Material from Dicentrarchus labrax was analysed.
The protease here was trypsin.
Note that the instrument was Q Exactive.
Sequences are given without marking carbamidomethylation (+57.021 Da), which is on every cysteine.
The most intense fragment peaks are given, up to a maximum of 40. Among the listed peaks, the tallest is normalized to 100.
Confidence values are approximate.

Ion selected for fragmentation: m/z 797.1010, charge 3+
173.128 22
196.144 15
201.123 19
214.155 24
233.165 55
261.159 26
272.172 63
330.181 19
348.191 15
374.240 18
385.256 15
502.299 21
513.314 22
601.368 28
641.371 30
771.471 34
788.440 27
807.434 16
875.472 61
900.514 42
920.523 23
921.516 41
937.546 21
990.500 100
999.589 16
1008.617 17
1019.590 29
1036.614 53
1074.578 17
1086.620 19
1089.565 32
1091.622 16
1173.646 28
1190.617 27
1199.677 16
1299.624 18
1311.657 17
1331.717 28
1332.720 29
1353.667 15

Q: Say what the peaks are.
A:
* 990.500 = y8
* 272.172 = y2
* 875.472 = y7
* 1036.614 = b9
* 1089.565 = y9
* 641.371 = y5
* 1019.590 = b9-NH3
* 788.440 = y6
* 1190.617 = y10
* 214.155 = a2
* 920.523 = b8-NH3
* 173.128 = IS-CO internal
* 513.314 = y4
* 937.546 = b8
* 201.123 = IS internal
* 1008.617 = a9
* 1074.578 = y18(2+)
* 807.434 = b7-NH3
* 1199.677 = b10
* 1353.667 = y11
* 385.256 = y3

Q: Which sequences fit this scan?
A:
#1 QISLRPELVYTVDSFQQLPR (0.99)

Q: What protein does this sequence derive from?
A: Collagen type VI alpha 3 chain (A0A8C4H2E7), residues 1193 to 1212; number of other genes with the same peptide: 2.